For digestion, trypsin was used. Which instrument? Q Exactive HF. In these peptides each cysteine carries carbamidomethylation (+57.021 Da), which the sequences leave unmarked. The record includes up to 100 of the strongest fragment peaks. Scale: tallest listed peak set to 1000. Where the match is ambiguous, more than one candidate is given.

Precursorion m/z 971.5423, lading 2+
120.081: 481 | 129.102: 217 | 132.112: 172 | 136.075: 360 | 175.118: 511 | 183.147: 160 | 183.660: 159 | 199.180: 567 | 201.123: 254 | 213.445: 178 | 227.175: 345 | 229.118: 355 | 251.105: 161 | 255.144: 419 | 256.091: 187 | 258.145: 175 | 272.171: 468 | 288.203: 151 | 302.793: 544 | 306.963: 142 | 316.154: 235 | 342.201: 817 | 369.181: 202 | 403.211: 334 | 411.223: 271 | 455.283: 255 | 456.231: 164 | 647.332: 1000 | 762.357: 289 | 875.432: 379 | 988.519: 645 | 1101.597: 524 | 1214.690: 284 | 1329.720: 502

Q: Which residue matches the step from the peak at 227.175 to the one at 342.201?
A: A difference of 115.026 is observed; it matches aspartate (D), residue mass 115.027.

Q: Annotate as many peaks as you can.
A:
y1+: 175.118
a2+: 199.180
int(SI): 201.123
b2+: 227.175
int(LD): 229.118
y2-NH3+: 255.144
y2+: 272.171
b3+: 342.201
y3+: 403.211
int(IDLL): 455.283
y5+: 647.332
y6+: 762.357
y7+: 875.432
y8+: 988.519
y9+: 1101.597
y10+: 1214.690
y11+: 1329.720

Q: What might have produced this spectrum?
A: LLDASIDLLLLDIMMPR
Reliability: very strong, 99%

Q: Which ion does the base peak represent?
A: The peak at m/z 647.332 is the ion y5+, which here means the last 5 residues (IMMPR), charge 1+.

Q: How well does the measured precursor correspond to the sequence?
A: From the calculated m/z, 971.5412, an error of +1.1 ppm follows.

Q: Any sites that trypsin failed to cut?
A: The peptide contains none.